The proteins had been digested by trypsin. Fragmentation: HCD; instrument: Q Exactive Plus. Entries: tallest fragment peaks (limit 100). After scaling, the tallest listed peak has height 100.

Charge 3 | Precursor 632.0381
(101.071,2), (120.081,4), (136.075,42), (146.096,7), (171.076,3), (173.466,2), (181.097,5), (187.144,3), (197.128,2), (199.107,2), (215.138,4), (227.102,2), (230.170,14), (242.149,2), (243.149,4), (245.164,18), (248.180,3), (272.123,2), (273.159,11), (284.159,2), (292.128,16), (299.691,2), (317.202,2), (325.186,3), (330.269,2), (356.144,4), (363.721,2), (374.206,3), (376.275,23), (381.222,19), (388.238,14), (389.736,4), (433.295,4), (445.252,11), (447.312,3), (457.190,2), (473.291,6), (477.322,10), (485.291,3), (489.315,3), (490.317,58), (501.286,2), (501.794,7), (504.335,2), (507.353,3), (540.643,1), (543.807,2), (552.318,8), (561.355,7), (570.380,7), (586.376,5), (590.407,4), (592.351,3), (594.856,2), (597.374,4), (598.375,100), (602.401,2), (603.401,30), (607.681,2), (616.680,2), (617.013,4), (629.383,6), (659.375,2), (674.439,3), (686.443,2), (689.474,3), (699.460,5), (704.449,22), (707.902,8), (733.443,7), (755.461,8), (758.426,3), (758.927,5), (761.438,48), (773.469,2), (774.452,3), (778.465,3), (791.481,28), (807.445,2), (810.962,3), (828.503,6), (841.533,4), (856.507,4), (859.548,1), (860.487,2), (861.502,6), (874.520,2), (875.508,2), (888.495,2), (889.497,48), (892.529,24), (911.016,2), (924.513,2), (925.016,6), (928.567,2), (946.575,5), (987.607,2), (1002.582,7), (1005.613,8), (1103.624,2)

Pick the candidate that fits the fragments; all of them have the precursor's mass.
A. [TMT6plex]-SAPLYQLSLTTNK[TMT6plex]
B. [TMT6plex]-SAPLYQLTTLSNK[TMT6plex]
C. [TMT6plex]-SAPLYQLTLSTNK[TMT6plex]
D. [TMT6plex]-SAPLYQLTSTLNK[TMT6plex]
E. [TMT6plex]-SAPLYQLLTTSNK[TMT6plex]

D, [TMT6plex]-SAPLYQLTSTLNK[TMT6plex]. Matched b and y ion counts: 11 for A, 13 for B, 13 for C, 15 for D and 11 for E.

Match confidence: 0.99
Fragment matches:
mz,ion
376.275,y1+
490.317,y2+
603.401,y3+
704.449,y4+
791.481,y5+
892.529,y6+
1005.613,y7+
317.202,b1+
388.238,b2+
485.291,b3+
598.375,b4+
761.438,b5+
889.497,b6+
1002.582,b7+
1103.624,b8+
473.291,y2-NH3+
586.376,y3-NH3+
686.443,y4-H2O+
773.469,y5-H2O+
774.452,y5-NH3+
874.520,y6-H2O+
875.508,y6-NH3+
987.607,y7-H2O+
570.380,a4+
733.443,a5+
861.502,a6+
187.144,LT-CO internal
197.128,LT-H2O internal
215.138,LT internal
242.149,QL internal
292.128,YQ internal
374.206,PLY internal
101.071,imm Q
136.075,imm Y
230.170,tag ion